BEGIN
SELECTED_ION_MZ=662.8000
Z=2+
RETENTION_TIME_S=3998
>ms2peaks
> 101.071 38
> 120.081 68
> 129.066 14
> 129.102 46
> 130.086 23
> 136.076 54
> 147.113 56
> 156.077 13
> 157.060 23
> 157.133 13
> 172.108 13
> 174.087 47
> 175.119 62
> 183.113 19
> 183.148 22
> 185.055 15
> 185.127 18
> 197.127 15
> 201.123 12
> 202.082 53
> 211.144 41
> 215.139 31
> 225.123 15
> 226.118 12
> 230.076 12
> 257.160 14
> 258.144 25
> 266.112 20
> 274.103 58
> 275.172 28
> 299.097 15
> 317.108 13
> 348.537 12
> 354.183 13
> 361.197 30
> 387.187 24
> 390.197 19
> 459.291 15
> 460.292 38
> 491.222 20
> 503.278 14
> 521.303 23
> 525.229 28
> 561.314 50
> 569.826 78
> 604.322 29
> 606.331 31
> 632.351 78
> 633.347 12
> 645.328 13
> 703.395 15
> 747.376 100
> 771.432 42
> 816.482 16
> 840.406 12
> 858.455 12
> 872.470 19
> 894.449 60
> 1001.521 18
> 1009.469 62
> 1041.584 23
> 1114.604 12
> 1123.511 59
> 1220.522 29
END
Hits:
1. NSNDFDATVWR | high
Modifications: none | Molecular formula: C57H81N17O20 | Error: +0.8 ppm | Intensity explained: 38% | Cleavages seen: 8 of 10 | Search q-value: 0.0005 | Neutral mass: 1323.585 Da | Residues the ladder does not order: N1-S2, T8-V9
Peak identities: 175.119 (y_1), 361.197 (y_2), 561.314 (y_4), 632.351 (y_5), 747.376 (y_6), 894.449 (y_7), 1009.469 (y_8), 1123.511 (y_9), 202.082 (b_2), 185.055 (b_2-NH3), 299.097 (b_3-NH3), 174.087 (a_2), 317.108 (SND internal), 387.187 (DATV internal), 120.081 (F immonium)

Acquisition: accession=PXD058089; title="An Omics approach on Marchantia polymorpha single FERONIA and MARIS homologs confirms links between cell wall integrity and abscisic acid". Organism(s): Marchantia polymorpha. Conditions of this sample: run type: fraction series; material: thallus with rhizoids; pooled conditions: Tak-1, Tak-2, Mpfer-1, Mpmri-1; extract: strong cation exchange fractionation; fraction: SCX fraction 5. The protease used was trypsin. The instrument was Q Exactive Plus, and the fragmentation method was HCD.